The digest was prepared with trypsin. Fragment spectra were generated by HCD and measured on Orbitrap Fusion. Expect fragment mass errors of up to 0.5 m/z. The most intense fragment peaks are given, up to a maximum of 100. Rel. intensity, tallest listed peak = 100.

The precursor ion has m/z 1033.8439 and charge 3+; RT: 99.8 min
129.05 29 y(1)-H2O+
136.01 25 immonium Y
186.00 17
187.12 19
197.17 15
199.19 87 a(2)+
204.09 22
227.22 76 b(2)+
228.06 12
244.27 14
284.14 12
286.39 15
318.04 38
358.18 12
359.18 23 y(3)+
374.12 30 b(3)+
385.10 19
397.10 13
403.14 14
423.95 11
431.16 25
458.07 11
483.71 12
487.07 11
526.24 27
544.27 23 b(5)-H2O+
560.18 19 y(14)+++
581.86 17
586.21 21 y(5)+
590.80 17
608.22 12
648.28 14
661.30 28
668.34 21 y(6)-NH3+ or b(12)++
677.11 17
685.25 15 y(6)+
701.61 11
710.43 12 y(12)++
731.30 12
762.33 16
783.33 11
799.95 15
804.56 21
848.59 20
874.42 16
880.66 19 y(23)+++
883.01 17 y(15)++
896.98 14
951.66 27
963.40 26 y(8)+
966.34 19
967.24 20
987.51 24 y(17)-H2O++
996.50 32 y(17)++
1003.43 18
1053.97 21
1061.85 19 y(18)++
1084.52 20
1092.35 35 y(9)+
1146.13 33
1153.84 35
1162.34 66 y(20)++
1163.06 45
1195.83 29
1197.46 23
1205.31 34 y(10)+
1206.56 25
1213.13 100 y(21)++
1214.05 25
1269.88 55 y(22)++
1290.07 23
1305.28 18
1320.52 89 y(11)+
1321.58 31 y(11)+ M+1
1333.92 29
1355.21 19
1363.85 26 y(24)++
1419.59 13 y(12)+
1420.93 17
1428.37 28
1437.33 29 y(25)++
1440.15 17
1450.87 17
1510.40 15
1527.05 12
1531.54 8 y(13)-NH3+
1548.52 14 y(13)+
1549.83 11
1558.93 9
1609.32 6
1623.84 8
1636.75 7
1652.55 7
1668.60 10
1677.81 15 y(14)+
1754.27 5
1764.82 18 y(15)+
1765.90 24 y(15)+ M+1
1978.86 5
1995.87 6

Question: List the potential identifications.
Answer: LIFSTITSNMNLSEEVDLEDYVARPDK - very strong, 99%

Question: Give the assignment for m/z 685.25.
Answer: The peak at m/z 685.25 is the ion y(6)+, which here means the last 6 residues (VARPDK), charge 1+.

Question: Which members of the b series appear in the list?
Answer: b2 and b3.